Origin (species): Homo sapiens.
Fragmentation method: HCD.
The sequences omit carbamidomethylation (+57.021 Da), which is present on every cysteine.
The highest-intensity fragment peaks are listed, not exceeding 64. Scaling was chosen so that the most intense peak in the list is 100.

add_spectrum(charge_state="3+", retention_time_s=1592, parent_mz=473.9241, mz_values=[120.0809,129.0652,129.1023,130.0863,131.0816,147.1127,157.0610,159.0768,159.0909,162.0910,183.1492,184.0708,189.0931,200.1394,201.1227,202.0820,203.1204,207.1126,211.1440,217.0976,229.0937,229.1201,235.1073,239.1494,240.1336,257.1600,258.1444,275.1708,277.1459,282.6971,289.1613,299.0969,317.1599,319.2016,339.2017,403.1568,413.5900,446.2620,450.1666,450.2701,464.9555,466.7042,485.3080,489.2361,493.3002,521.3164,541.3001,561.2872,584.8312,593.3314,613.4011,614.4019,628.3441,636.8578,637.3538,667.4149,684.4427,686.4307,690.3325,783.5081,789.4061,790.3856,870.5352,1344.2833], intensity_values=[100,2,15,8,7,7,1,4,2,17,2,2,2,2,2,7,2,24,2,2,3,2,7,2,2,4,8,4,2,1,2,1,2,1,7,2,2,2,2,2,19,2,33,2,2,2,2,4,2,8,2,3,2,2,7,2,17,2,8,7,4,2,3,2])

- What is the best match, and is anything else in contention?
  FSSNNSVAKPIQK
Confidence: high, 99%

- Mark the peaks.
  147.1127 = y1; 275.1708 = y2; 485.3080 = y4; 613.4011 = y5; 684.4427 = y6; 783.5081 = y7; 870.5352 = y8; 593.3314 = y11++; 235.1073 = b2; 129.1023 = y1-H2O; 130.0863 = y1-NH3; 257.1600 = y2-H2O; 258.1444 = y2-NH3; 667.4149 = y6-NH3; 541.3001 = y10-NH3++; 217.0976 = b2-H2O; 207.1126 = a2; 183.1492 = internal PI-CO; 184.0708 = internal SN-H2O; 200.1394 = internal AK; 202.0820 = internal SN; 211.1440 = internal PI; 229.0937 = internal NN; 339.2017 = internal PIQ; 403.1568 = internal SSNN; 120.0809 = immonium F

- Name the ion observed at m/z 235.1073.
  That peak, m/z 235.1073, is b2: the first 2 residues (FS), charge 1+.

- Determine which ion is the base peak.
  That peak, m/z 120.0809, is immonium F: the immonium ion of phenylalanine.

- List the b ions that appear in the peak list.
  b2.

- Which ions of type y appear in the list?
  y1, y2, y4, y5, y6, y7, y8 and y11.